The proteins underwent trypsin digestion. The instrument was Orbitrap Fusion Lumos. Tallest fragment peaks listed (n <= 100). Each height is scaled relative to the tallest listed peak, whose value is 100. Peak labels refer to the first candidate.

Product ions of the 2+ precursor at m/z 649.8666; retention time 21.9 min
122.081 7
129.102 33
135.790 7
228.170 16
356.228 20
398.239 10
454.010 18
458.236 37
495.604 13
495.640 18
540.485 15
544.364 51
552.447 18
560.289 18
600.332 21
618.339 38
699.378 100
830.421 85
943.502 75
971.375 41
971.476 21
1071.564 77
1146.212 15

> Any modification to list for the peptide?
Negative.

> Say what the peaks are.
y4 at 458.236, y7 at 699.378, y8 at 830.421, y9 at 943.502, y10 at 1071.564, y11++ at 600.332, b2 at 228.170, b3 at 356.228

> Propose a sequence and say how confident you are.
* VKQLMGALPEGR, probability 99%